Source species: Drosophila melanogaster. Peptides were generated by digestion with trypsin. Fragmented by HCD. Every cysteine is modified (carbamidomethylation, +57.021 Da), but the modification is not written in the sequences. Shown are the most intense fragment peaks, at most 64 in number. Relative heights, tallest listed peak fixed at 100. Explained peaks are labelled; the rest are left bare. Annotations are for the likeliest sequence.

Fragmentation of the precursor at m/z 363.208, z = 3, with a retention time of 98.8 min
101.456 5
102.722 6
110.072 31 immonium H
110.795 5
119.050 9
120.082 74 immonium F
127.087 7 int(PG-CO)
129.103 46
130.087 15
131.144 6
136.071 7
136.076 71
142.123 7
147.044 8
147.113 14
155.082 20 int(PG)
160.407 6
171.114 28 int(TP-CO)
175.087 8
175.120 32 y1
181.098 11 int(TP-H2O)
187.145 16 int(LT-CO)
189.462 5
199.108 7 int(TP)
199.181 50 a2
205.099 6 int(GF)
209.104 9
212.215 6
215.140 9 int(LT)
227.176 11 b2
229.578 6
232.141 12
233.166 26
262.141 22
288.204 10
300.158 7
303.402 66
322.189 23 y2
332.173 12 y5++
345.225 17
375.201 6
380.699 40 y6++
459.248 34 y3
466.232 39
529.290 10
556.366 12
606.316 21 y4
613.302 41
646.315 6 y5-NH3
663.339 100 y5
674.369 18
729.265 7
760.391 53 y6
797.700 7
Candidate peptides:
1) LLTPGFHFR (confidence 99%)
Modified residues: none
Theoretical neutral mass: 1086.5974 Da
Bond coverage: 7 of 8
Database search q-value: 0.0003